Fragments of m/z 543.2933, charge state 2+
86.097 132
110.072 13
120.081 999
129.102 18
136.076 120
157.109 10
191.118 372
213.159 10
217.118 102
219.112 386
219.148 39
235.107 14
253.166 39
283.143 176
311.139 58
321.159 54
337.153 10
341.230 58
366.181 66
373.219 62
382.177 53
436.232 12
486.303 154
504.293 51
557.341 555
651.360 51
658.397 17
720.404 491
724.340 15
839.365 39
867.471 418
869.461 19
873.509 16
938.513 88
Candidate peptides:
1. FAFYALRPT	99%
PTMs: none
Formula: C54H76N12O12
Precursor error: +1.4 ppm
Intensity explained: 93%
Protein: Uncharacterized protein (SMACR_00141, A0A8S8ZJ23)
Species: Sordaria macrospora
Observed mass: 1084.572 Da
Matched peaks: 86.097 is Imm-L/I; 120.081 is Imm-F; 136.076 is Imm-Y; 191.118 is a2; 217.118 is y2; 219.112 is b2; 235.107 is YA internal; 283.143 is FY-CO internal; 311.139 is FY internal; 341.230 is ALR internal; 366.181 is b3; 373.219 is y3; 382.177 is AFY internal; 486.303 is y4; 504.293 is YALR internal; 557.341 is y5; 720.404 is y6; 867.471 is y7; 869.461 is b7; 938.513 is y8

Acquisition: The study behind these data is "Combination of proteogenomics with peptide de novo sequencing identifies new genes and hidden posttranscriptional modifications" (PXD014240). Taxon: Sordaria macrospora. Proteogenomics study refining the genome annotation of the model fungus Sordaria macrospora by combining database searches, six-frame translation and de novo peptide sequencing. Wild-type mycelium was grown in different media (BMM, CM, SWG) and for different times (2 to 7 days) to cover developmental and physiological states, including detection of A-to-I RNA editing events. Experimental condition: strain: R19027 (wild type); genotype: wild type; genome: PRJNA391581; material: mycelium; time: 7 days; medium: BMM liquid medium; method: trypsin digestion, pH 8. Digested with trypsin.